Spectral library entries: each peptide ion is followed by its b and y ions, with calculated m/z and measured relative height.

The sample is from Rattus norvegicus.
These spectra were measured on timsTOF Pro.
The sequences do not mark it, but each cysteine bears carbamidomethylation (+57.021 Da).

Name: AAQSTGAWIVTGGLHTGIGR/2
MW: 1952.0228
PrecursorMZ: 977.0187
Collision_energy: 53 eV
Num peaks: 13
358.17 55 b4
402.25 100 y4
459.22 16 b5
503.29 24 y5
516.24 29 b6
773.36 37 b8
867.48 7 y9
886.44 35 b9
968.53 28 y10
985.51 13 b10
1067.60 14 y11
1180.68 56 y12
1366.76 14 y13

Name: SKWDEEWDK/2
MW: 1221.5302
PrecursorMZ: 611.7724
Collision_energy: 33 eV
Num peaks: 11
216.13 31 b2
262.14 35 y2
402.21 29 b3
448.22 20 y3
517.24 42 b4
577.26 21 y4
646.28 10 b5
706.30 27 y5
775.33 39 b6
821.33 72 y6
1007.41 100 y7

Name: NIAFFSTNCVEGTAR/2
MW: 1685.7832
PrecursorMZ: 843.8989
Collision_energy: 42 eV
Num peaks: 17
228.13 100 b2
299.17 98 b3
404.23 42 y4
446.24 76 b4
533.27 62 y5
593.31 59 b5
632.34 56 y6
792.37 51 y7
906.41 38 y8
1007.46 40 y9
1055.46 28 b9
1094.49 10 y10
1154.53 30 b10
1241.56 34 y11
1283.57 12 b11
1388.63 97 y12
1459.66 44 y13

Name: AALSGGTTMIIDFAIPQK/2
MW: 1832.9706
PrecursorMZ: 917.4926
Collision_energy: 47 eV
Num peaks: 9
275.17 64 y2
372.22 100 y3
485.31 89 y4
556.35 62 y5
790.38 54 b9
818.44 46 y7
931.52 77 y8
1044.61 32 y9
1462.76 35 b15

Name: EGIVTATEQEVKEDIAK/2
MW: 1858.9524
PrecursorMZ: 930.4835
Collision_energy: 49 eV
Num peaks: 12
331.23 59 y3
446.26 66 y4
500.27 66 b5
575.30 59 y5
672.36 48 b7
703.40 11 y6
931.51 100 y8
1059.57 48 y9
1157.57 37 b11
1188.61 31 y10
1360.70 59 y12
1461.74 45 y13

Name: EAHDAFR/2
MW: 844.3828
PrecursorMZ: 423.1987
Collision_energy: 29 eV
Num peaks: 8
322.19 17 y2
338.15 22 b3
393.22 30 y3
453.17 7 b4
508.25 100 y4
524.21 11 b5
645.31 39 y5
716.35 8 y6

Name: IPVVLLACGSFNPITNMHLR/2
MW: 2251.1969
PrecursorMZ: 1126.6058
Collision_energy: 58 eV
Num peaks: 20
288.20 48 y2
310.21 37 b3
409.28 100 b4
425.26 31 y3
522.36 64 b5
556.30 45 y4
635.45 89 b6
670.35 77 y5
706.49 74 b7
771.39 40 y6
866.52 57 b8
884.48 58 y7
923.54 31 b9
981.53 68 y8
1095.57 56 y9
1157.64 19 b11
1242.64 39 y10
1368.73 36 b13
1386.69 44 y12
1546.73 32 y13

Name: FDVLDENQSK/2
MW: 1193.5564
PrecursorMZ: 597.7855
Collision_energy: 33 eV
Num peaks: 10
263.10 43 b2
362.17 40 b3
362.20 33 y3
475.26 33 b4
476.25 39 y4
605.29 24 y5
720.32 100 y6
833.40 38 y7
932.47 45 y8
1047.50 52 y9

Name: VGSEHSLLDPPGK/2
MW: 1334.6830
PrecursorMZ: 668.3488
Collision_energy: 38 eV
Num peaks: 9
301.19 100 y3
398.24 46 y4
510.23 45 b5
710.35 17 b7
823.43 53 b8
938.46 34 b9
963.53 43 y9
1035.51 34 b10
1092.57 50 y10

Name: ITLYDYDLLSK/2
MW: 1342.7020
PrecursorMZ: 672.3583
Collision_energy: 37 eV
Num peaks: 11
215.14 63 b2
328.22 58 b3
347.23 75 y3
460.31 40 y4
575.34 69 y5
606.31 52 b5
738.40 84 y6
853.43 65 y7
1016.49 100 y8
1129.58 75 y9
1230.63 26 y10

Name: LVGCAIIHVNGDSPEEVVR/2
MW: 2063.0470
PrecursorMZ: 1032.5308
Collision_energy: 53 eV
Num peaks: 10
501.25 79 b5
614.33 59 b6
727.42 86 b7
815.43 56 y7
864.48 82 b8
963.54 42 b9
1077.59 46 b10
1101.52 39 y10
1200.59 27 y11
1337.64 100 y12

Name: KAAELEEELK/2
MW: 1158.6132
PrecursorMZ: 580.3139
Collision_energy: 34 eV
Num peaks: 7
389.24 73 y3
642.35 65 b6
760.41 77 y6
889.45 14 y7
900.43 11 b8
960.49 28 y8
1031.53 100 y9